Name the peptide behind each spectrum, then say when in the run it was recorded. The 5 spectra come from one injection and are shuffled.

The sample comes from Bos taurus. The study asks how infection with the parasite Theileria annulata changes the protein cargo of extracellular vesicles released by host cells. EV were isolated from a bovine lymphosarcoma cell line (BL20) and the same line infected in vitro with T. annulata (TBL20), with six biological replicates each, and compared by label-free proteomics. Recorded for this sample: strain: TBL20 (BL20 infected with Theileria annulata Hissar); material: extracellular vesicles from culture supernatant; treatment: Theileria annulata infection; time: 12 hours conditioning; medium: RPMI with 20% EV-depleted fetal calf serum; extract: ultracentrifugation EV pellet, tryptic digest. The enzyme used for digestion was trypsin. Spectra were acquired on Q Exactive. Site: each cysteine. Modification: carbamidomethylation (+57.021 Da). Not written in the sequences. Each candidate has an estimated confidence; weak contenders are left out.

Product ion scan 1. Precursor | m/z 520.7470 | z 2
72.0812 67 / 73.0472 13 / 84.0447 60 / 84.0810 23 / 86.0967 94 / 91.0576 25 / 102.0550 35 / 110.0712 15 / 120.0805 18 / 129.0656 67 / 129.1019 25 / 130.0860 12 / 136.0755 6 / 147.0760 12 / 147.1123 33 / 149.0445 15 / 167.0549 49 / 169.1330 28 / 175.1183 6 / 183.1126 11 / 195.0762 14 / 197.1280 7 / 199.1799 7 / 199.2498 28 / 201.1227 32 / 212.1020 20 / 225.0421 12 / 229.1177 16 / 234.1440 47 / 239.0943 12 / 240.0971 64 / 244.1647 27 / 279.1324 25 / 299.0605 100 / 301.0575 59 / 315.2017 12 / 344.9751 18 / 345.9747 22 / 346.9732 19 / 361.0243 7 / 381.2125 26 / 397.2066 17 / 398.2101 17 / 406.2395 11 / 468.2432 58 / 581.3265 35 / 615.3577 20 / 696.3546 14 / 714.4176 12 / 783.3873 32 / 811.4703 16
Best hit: EQSDLSFSK
Match probability: 0.99
Close rivals: none
Ions assigned:
imm. L/I 86.10
b2-H2O+ 240.10
imm. E-H2O 84.04
y4+ 468.24
y2+ 234.14
a1+ 102.06
y5+ 581.33
y1+ 147.11
y7+ 783.39
y3+ 381.21
y1-H2O+ 129.10
imm. K-NH3 84.08
imm. F 120.08
y6+ 696.35
y1-NH3+ 130.09
Recorded at 33.4 min

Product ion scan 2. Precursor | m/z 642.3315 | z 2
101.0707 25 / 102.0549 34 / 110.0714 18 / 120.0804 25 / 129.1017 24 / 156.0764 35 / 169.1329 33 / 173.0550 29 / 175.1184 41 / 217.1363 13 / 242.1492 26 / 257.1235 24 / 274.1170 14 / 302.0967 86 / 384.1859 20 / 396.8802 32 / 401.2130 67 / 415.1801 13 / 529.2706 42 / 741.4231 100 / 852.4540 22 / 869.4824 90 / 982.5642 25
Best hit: DGELQVIQPER
Match probability: 0.99
Close rivals: none
Ions assigned:
y6+ 741.42
y7+ 869.48
b3+ 302.10
y3+ 401.21
y4+ 529.27
y1+ 175.12
imm. E 102.05
b2+ 173.06
internal LQ 242.15
y8+ 982.56
imm. Q 101.07
y7-NH3+ 852.45
y3-NH3+ 384.19
b4+ 415.18
Recorded at 44.7 min

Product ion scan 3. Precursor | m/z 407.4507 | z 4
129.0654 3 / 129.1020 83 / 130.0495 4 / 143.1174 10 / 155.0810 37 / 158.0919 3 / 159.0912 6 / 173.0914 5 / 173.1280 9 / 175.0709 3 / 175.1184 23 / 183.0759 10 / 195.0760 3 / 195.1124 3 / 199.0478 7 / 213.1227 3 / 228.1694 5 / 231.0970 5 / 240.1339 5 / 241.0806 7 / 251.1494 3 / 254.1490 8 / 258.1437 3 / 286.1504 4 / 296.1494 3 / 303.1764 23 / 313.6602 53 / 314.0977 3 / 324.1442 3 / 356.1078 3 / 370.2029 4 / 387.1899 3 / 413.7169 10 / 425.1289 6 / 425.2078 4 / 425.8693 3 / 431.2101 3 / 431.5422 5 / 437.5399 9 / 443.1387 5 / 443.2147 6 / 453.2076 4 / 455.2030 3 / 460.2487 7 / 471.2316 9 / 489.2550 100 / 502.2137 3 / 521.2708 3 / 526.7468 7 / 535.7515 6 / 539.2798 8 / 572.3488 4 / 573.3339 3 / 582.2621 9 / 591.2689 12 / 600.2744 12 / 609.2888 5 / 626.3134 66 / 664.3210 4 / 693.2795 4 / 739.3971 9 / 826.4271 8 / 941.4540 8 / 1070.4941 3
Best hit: EAVKEEDSIHWQR
Match probability: 0.99
Close rivals: none
Ions assigned:
y3+ 489.26
y4+ 626.31
y4++ 313.66
y2+ 303.18
y1+ 175.12
y9++ 600.27
y9-H2O++ 591.27
b2-H2O+ 183.08
y6++ 413.72
y7++ 471.23
y5+ 739.40
y6+ 826.43
b5-H2O+ 539.28
y7+ 941.45
y8-H2O++ 526.75
imm. W 159.09
y8++ 535.75
y10+++ 443.21
internal VK 228.17
internal KE-H2O 240.13
a2+ 173.09
y4-NH3+ 609.29
y2-NH3+ 286.15
y10++ 664.32
y5++ 370.20
internal DSIH 453.21
y8+ 1070.49
internal KEED 502.21
y1-NH3+ 158.09
internal KE 258.14
internal IH 251.15
internal HW-CO 296.15
internal HW 324.14
Recorded at 31.3 min

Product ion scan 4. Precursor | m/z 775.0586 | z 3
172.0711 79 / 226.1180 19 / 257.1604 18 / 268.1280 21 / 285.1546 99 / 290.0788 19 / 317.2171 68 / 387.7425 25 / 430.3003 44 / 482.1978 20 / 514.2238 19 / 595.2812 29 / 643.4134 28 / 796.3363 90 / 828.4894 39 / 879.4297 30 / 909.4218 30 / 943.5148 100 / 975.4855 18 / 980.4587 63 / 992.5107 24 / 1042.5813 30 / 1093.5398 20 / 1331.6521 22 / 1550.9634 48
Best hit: NGLLTEHNICEVN(+0.98)GQNVIGLK
Match probability: 0.99
Close rivals: none
Ions assigned:
y9+ 943.51
b3+ 285.15
b2+ 172.07
y3+ 317.22
y4+ 430.30
y8+ 828.49
b8+ 879.43
y10+ 1042.58
y6+ 643.41
b9+ 992.51
y12+ 1331.65
b3-NH3+ 268.13
internal TEHN 482.20
internal CE 290.08
b9-NH3+ 975.49
a3+ 257.16
Recorded at 54.2 min

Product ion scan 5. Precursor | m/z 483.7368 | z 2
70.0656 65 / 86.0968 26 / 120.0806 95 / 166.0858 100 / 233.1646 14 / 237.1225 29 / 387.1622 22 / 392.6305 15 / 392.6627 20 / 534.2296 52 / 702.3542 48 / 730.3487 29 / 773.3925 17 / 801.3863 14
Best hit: DDRFPVAF
Match probability: 0.99
Close rivals: none
Ions assigned:
y1+ 166.09
imm. F 120.08
imm. P 70.07
b4+ 534.23
a6+ 702.35
y2+ 237.12
b6+ 730.35
b3+ 387.16
a7+ 773.39
b7+ 801.39
Recorded at 62.2 min